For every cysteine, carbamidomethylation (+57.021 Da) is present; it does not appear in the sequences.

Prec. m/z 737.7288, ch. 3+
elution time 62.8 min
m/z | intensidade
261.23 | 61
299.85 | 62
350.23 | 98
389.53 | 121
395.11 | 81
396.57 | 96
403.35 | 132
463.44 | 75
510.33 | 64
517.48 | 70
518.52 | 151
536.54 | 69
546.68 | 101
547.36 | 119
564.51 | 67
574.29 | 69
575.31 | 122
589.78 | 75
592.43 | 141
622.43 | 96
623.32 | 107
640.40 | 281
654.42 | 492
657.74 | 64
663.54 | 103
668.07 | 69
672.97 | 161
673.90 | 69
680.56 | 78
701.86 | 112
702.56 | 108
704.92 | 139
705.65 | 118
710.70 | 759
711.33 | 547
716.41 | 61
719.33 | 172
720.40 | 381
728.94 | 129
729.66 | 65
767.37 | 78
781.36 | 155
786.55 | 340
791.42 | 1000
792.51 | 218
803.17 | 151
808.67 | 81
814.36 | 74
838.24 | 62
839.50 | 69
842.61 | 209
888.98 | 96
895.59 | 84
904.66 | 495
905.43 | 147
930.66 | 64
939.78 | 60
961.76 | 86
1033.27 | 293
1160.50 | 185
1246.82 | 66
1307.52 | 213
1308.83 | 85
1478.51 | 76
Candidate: ITWYLNLPFHVGPRPGSEK (prob. 85%); other (prob. 15%)
Modifications: none | Precursor mass error: +0.4 ppm | Intensity explained: 35% | Residues whose order the peaks leave open: I1-N6, P8-E18
Fragment assignments: y12 at 1307.52, y12^2+ at 654.42, y13^2+ at 710.70, b6 at 791.42, b7 at 904.66, b18^2+ at 1033.27, y13-H2O^2+ at 701.86, b6 iso1 at 792.51

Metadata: The sample is from Verticillium longisporum. Conditions of this sample: strain: Vl43; material: culture supernatant (exoproteome); medium: simulated xylem medium; time: 4 days in test medium after 4 days pre-culture. The protein sample was treated with trypsin for digestion. Which instrument and fragmentation? LTQ Orbitrap Velos and CID. Fragments were measured at unit resolution, so match them within 0.5 m/z.